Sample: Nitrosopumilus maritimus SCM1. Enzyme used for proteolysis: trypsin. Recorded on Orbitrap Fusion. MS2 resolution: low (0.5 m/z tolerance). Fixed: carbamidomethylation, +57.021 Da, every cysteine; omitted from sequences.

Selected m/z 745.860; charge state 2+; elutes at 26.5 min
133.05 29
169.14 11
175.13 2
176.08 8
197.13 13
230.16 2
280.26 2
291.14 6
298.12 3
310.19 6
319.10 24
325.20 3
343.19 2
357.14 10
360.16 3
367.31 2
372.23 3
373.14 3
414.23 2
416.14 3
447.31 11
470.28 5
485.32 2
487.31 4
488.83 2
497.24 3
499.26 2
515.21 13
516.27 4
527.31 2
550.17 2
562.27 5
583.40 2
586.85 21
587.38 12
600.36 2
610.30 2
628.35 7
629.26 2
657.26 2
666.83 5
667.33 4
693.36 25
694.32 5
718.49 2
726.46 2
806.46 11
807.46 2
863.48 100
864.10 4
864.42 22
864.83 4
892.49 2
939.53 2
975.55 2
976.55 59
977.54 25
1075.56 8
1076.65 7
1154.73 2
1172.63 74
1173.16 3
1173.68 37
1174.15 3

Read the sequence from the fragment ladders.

The precursor is at m/z 745.860, its charge is 2+, and its neutral mass is 1489.705 Da.

With water plus a proton (19.018) as the starting point, the y ladder from the C-terminus reads:
y1 175.13: +156.11 = R
y ion 360.16: +185.03 = perhaps A + N, or G + K/Q (order unknown)
y ion 447.31: +87.15 = S
y ion 562.27: +114.96 = D
y ion 693.36: +131.09 = M
y ion 806.46: +113.10 = L/I
y ion 863.48: +57.02 = G
y ion 976.55: +113.07 = L/I
y ion 1075.56: +99.01 = V
y ion 1172.63: +97.07 = P
Step from the final y ion to the whole peptide (MH+): 318.08 = a gap (residues unknown)

The b ions, taken from the N-terminus, build up from a proton (1.007):
b ion 319.10: +318.09 = a gap (residues unknown)
b ion 416.14: +97.04 = P
b ion 515.21: +99.07 = V
b ion 628.35: +113.14 = L/I

So far the sequence reads [gap 318.09]PVLGLMDS[gap 185.03]R, with masses in place of the unread parts. L stands for leucine or isoleucine, which have the same mass.

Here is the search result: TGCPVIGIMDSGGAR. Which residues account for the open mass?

318.09: TGC(+57.02), 318.100 by calculation
185.03: GGA, 185.080 by calculation
Total: 1489.702 Da calculated, 1489.705 Da from the precursor.

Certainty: 0.99
Marked peaks:
175.13	y(1)
291.14	a(3)
319.10	b(3)
360.16	y(4)
416.14	b(4)
447.31	y(5)
487.31	a(5)
488.83	y(10) 2+
497.24	b(5)-H2O
515.21	b(5)
516.27	b(5) 13C
562.27	y(6)
586.85	y(12) 2+
610.30	b(6)-H2O
628.35	b(6)
629.26	b(6) 13C
666.83	y(13) 2+
667.33	b(7)-H2O
693.36	y(7)
694.32	y(7) 13C
806.46	y(8)
807.46	y(8) 13C
863.48	y(9)
976.55	y(10)
977.54	y(10) 13C
1075.56	y(11)
1076.65	y(11) 13C
1154.73	y(12)-H2O
1172.63	y(12)